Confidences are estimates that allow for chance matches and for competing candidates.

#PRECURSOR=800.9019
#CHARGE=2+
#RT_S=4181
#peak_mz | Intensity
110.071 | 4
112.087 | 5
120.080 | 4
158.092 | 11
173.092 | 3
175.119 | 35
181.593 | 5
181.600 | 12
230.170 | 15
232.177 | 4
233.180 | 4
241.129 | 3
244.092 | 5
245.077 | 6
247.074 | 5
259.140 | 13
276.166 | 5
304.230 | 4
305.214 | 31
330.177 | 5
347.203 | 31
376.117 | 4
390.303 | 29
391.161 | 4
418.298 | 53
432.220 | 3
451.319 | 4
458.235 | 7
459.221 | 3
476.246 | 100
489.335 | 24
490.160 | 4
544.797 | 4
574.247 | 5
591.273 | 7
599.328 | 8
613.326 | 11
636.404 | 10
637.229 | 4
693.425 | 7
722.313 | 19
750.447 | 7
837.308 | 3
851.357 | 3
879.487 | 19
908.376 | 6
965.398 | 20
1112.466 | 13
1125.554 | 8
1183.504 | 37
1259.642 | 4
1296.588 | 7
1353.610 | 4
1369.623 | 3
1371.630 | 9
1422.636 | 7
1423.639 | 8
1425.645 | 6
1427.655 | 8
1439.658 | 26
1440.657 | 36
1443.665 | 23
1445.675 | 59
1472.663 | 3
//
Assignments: 175.119 -> y1, 276.166 -> y2, 347.203 -> y3, 476.246 -> y4, 591.273 -> y5, 722.313 -> y6, 851.357 -> y7, 908.376 -> y8, 965.398 -> y9, 1112.466 -> y10, 1183.504 -> y11, 418.298 -> b1, 489.335 -> b2, 636.404 -> b3, 693.425 -> b4, 750.447 -> b5, 879.487 -> b6, 1125.554 -> b8, 158.092 -> y1-NH3, 259.140 -> y2-NH3, 330.177 -> y3-NH3, 458.235 -> y4-H2O, 459.221 -> y4-NH3, 574.247 -> y5-NH3, 390.303 -> a1, 173.092 -> internal-AT, 244.092 -> internal-GGE, 245.077 -> internal-DE, 247.074 -> internal-MD, 376.117 -> internal-EMD, 391.161 -> internal-FGGE, 112.087 -> R-NH3 immonium, 120.080 -> F immonium, 305.214 -> whole tag
Sequences that fit:
  [TMTpro]-IAFGGEMDEATR (99%)
Monoisotopic mass: 1599.7887 Da
Matched intensity: 65%
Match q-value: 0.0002
Measured neutral mass: 1599.789 Da
Stretches of unproven order: none

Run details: organism=Mus musculus. Sample conditions: material: liver; mixed channels: liver from 8 mouse strains (129S1/SvImJ, A/J, C57BL/6J, CAST/EiJ, NOD/ShiLtJ, NZO/HlLtJ, PWK/PhJ, WSB/EiJ). Protease used: trypsin. Acquired on Orbitrap Eclipse with HCD.